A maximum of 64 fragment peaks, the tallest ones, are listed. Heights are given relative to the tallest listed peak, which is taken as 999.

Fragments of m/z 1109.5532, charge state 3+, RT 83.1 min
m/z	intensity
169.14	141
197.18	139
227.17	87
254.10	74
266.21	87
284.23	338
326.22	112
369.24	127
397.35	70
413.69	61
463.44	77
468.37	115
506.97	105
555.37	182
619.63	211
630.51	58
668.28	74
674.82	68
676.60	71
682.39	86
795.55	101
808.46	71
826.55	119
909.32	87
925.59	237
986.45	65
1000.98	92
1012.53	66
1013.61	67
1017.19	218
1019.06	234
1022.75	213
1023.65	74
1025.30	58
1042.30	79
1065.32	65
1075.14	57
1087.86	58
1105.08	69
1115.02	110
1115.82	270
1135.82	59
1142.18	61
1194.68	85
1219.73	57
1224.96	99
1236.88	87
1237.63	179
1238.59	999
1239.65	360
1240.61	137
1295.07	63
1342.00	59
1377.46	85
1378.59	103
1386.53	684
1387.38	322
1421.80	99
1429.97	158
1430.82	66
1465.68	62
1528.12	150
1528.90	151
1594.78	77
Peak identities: b4 369.24, y8++ 463.44, b5 468.37, y9++ 506.97, y4 or b6 555.37, y12++ 676.60, y8 925.59, y9 1012.53, y18++ 1017.19, y29+++ 1019.06, y20++ 1115.02, b13 1194.68, y23++ 1237.63, y11 1238.59, y11 isotope 1239.65, b28-H2O++ or y26-H2O++ 1377.46, y26++ or b28++ 1386.53, y27++ 1429.97, y13 1465.68, y29++ 1528.12, y14 1594.78
Possible peptides:
1) SALPVSPSISSAPVPVEIENLPQ[Deamidated]SPGTDQHDR as its M+1 isotope (80%)
Precursor neutral mass: 3325.638 Da (M+1 peak)

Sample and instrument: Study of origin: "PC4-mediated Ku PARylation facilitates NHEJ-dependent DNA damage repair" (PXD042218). Sample species: Homo sapiens. Sample details: strain: Huh7; material: cell lysate; treatment: immunoprecipitation with anti-PC4 antibody; extract: anti-PC4 immunoprecipitate. Enzyme used for proteolysis: trypsin. The mass spectrometer used was Orbitrap Fusion, with HCD as the fragmentation method. Fragments were measured at unit resolution, so match them within 0.5 m/z.